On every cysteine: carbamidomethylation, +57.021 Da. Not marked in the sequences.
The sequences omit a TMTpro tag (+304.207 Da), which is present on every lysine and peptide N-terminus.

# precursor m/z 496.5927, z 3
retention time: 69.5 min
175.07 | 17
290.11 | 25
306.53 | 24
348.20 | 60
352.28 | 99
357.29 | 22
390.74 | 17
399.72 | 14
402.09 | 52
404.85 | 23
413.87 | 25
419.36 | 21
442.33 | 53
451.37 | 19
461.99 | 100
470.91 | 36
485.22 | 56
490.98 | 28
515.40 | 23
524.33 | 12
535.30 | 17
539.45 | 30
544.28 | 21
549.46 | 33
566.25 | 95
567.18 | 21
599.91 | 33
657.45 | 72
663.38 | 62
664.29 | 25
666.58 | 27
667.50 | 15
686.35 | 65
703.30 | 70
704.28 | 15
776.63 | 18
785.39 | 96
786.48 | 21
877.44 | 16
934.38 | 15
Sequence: YAFVHFEDR 0.99
Chemical formula: C64[13C]7H99N15[15N]2O18; Precursor mass error: +2.2 ppm; Intensity explained: 53%; Protein: Heterogeneous nuclear ribonucleoprotein Q (Hnrnpr, Q8VHM5); Residues whose order the peaks leave open: Y1-F3
Assignments:
  461.99 b5++
  352.28 y5++
  785.39 b4+
  566.25 y4+
  657.45 b8++
  703.30 y5+
  686.35 b3+
  402.09 y6++ or y3-NH3+
  599.91 b7++
  290.11 y2+
  786.48 b4+ 13C
  567.18 y4+ 13C
  175.07 y1+
  535.30 b6++
  704.28 y5+ 13C

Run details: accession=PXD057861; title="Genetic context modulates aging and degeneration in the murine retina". Organism(s): Mus musculus. Sample details: material: retina; mixed conditions: nine mouse strains at 4, 12 and 18 months, both sexes, plus pooled carrier channel. Digestion enzyme: trypsin. Note that the data were acquired on Orbitrap Eclipse with CID fragmentation. Fragment tolerance: 0.5 m/z.